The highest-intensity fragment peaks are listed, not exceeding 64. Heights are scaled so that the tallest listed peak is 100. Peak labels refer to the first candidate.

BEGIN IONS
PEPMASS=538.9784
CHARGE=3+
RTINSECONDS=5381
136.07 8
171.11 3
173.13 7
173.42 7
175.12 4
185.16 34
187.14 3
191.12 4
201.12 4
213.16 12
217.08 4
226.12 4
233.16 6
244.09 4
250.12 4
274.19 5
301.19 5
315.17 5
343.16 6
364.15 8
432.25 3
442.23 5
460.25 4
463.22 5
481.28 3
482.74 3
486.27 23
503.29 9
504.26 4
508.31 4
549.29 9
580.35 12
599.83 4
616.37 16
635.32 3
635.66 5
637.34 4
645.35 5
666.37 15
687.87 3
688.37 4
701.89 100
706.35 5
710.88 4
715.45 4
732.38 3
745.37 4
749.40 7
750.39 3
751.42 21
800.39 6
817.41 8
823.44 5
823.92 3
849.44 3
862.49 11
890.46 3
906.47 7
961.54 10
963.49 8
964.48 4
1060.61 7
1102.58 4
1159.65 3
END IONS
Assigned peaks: y3+ (301.19), y8+ (961.54), y8++ (481.28), y9+ (1060.61), y10++ (580.35), y12++ (666.37), y13++ (701.89), y14++ (751.42), b2+ (213.16), a2+ (185.16), int(VA) (171.11), int(AGD) (244.09), int(VAGD) (343.16), imm(Y) (136.07)
ID: IVAGDVVVIRYEGPK (high, 99%)
Calculated monoisotopic mass: 1613.9141 Da; Error: -0.4 ppm; Share of listed intensity explained: 47%; Bond coverage: 7 of 14; Stretches of unproven order: G4-D5, V8-E12, G13-K15
Apparently also in the isolation window: SEFVIAVTGR, 2+, precursor 539.80. Ions: y1+ (175.12), b2+ (217.08), b3+ (364.15), y4+ (432.25), b4+ (463.22), y5+ (503.29), y6+ (616.37), y7+ (715.45)

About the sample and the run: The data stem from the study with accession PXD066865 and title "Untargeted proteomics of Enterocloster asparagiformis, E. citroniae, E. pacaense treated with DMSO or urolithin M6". The sample: material: cell lysate; treatment: vehicle (DMSO); time: 4 h. Proteolysis: trypsin. The data come from Orbitrap Fusion.